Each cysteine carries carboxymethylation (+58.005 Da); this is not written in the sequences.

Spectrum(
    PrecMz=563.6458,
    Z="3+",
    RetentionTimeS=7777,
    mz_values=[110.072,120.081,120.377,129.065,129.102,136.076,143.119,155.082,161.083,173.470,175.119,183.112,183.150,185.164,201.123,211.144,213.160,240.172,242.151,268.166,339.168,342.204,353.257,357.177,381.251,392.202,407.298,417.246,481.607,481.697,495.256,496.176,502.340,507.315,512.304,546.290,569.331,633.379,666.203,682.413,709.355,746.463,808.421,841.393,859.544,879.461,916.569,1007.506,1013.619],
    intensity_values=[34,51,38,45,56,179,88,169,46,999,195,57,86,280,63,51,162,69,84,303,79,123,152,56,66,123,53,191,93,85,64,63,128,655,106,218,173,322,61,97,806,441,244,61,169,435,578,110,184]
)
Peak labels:
y1 +R: 175.12
y3 +LE: 417.25
y4 +E: 546.29
y5 +Y: 709.36
y6 +V: 808.42
y7 +A: 879.46
y8 +Q: 1007.51
b2 +VL: 213.16
b3 +E: 342.20
b6 +VGA: 569.33
b7 +L: 682.41
y8-H2O²⁺: 495.26
a2: 185.16
int. GAL: 242.15
int. EVGA: 357.18
Imm-Y: 136.08
Best hit: VLEVGALQAVYELER, 0.99
PTMs: none | Elemental formula: C76H125N19O24 | Calculated mass: 1687.9145 Da | Mass error: +0.6 ppm | Explained intensity: 38% | Backbone bonds with an ion: 10 of 14 | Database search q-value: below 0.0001 | Protein: DNA-directed RNA polymerase I subunit RPA1 (POLR1A, O95602) | Position in protein: 126-140 | Stretches of unproven order: V1-L2, V4-A6, L13-E14

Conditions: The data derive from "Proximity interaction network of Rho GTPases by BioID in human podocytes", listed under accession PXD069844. The specimen is from Homo sapiens. Conditions of this sample: material: immortalized podocytes, streptavidin pulldown. Protein cleavage by trypsin. The measurements were made on Orbitrap Fusion.